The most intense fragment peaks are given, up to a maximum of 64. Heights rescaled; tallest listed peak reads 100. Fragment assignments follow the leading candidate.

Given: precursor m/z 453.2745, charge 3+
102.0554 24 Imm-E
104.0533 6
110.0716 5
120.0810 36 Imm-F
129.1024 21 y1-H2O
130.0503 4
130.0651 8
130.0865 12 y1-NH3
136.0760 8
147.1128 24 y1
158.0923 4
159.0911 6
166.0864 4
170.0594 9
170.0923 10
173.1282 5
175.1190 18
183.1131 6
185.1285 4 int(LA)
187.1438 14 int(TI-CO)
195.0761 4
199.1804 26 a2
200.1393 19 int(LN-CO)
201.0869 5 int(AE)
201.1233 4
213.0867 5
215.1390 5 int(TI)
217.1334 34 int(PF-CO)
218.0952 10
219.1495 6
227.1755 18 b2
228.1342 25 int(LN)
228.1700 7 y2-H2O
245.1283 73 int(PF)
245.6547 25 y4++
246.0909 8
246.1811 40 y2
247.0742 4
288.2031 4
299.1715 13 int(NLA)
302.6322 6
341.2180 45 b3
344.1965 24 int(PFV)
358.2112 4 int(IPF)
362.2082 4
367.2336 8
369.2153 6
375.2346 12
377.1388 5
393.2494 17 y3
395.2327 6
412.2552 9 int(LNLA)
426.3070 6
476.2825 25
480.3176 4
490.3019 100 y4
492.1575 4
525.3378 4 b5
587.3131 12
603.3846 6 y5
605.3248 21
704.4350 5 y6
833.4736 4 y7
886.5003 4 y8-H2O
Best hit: LLNLAETIPFVK - 99%
Chemical formula: C65H108N14O17
Calculated monoisotopic mass: 1356.8017 Da
Precursor mass error: -0.0 ppm
Bonds covered: 9 of 11
Residues the ladder does not order: L4-A5

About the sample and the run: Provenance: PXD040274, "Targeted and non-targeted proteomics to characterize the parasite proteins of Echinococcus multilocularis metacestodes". The origin of the sample is Echinococcus multilocularis. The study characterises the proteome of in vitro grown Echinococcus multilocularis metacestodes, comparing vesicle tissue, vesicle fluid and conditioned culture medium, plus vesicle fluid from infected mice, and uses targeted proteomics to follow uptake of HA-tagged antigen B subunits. Protein cleavage by trypsin. How were the ions fragmented? By HCD.